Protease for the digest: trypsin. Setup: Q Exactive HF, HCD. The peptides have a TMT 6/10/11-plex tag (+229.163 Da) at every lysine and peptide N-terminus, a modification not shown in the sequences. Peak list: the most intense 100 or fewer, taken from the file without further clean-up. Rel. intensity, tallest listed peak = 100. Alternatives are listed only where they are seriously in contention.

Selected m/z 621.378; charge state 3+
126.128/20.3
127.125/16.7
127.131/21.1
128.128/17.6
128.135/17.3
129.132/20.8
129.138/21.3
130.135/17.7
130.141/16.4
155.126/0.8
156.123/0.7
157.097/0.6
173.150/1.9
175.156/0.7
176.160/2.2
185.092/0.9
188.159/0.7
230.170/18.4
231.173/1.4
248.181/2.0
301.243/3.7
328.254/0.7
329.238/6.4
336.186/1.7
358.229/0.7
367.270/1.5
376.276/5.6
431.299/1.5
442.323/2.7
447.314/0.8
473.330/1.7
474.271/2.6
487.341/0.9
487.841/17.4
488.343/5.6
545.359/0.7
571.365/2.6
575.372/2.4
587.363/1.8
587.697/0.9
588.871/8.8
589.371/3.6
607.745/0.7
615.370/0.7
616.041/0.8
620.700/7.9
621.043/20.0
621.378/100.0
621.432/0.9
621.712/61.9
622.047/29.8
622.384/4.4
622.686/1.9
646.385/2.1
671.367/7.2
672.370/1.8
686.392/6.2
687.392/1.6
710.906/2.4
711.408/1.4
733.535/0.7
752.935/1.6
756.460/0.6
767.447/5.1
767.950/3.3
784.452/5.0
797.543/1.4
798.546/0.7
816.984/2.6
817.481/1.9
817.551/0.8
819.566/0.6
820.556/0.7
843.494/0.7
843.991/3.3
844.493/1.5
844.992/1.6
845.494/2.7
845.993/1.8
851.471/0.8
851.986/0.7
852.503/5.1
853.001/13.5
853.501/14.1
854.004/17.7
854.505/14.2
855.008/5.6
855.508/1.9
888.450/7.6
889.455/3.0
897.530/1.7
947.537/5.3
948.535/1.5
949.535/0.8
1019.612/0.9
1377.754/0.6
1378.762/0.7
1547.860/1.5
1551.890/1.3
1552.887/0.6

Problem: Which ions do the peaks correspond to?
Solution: 376.28 = y1, 733.54 = y2, 367.27 = y2++, 431.30 = y3++, 487.84 = y4++, 545.36 = y5++, 588.87 = y6++, 646.39 = y7++, 710.91 = y8++, 474.27 = y8+++, 767.45 = y9++, 329.24 = b1, 442.32 = b2, 571.37 = b3, 686.39 = b4, 888.45 = b6, 301.24 = a1, 615.37 = precursor-H2O+++, 621.38 = precursor+++, 230.17 = whole tag, 126.13 = reporter ion, 127.13 = reporter ion, 127.13 = reporter ion, 128.13 = reporter ion, 128.14 = reporter ion, 129.13 = reporter ion, 129.14 = reporter ion, 130.14 = reporter ion, 130.14 = reporter ion, 231.17 = whole tag iso1, 488.34 = y4++ iso1, 589.37 = y6++ iso1, 621.71 = precursor+++ iso1, 622.05 = precursor+++ iso2, 622.38 = precursor+++ iso3, 687.39 = b4 iso1, 711.41 = y8++ iso1, 767.95 = y9++ iso1, 889.46 = b6 iso1

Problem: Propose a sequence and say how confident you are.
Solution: VLEDSDLQKK
Posterior probability: 0.99